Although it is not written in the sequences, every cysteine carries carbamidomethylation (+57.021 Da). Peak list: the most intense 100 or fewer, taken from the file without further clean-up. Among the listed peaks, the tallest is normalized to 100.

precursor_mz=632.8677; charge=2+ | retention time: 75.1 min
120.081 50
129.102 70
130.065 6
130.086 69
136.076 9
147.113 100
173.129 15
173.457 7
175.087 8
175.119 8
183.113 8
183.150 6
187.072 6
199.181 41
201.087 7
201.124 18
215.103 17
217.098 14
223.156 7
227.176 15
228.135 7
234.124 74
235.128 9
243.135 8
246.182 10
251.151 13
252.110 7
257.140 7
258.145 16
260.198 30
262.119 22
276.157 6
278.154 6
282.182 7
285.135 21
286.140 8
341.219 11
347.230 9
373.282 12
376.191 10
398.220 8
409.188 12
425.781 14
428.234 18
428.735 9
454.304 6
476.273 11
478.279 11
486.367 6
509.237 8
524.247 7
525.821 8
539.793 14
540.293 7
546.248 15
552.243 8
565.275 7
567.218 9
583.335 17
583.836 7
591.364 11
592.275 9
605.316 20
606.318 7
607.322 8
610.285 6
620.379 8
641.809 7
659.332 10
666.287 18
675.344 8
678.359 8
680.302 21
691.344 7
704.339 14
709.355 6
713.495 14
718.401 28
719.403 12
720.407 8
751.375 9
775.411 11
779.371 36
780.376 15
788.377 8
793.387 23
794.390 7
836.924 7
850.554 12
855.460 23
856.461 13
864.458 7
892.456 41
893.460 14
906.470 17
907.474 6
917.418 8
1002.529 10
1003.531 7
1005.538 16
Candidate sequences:
* VDAEHNLLLIK, high, 99%
Modified residues: none
Monoisotopic mass: 1263.7187 Da
Bond coverage: 9 of 10
Source protein: Large ribosomal subunit protein uL3 (rplC, Q8RIF5)
Location: 179-189
Observed mass: 1263.721 Da
Order not shown by the fragments: A3-E4
Peak labels: 147.113 -> y1; 129.102 -> y1-H2O; 130.086 -> y1-NH3; 892.456 -> b8; 779.371 -> b7; 260.198 -> y2; 666.287 -> b6; 215.103 -> b2; 583.335 -> y10(2+); 258.145 -> a3; 1005.538 -> b9; 780.376 -> b7 M+1; 425.781 -> y7(2+); 893.460 -> b8 M+1; 713.495 -> y6; 850.554 -> y7; 373.282 -> y3; 341.219 -> internal NLL; 478.279 -> internal HNLL; 751.375 -> a7; 525.821 -> y9(2+); 552.243 -> b5; 524.247 -> a5; 864.458 -> a8; 583.836 -> y10(2+) M+1; 486.367 -> y4; 454.304 -> internal NLLL
Likely co-fragmented peptide: NFFHLEETVK/2 at m/z 632.32, with 246.182 -> y2; 262.119 -> b2; 347.230 -> y3; 409.188 -> b3; 476.273 -> y4; 546.248 -> b4; 605.316 -> y5; 659.332 -> b5; 718.401 -> y6; 788.377 -> b6; 855.460 -> y7; 917.418 -> b7; 1002.529 -> y8

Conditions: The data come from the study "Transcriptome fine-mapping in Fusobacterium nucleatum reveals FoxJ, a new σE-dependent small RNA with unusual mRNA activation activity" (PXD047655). Species of origin: Fusobacterium nucleatum subsp. nucleatum ATCC 23726. Experimental condition: strain: ATCC 23726; material: cells; genome: NZ_CP028109.1. Enzymatic digestion was performed using trypsin. Mass spectrometer: Orbitrap Fusion. Fragmentation method: HCD.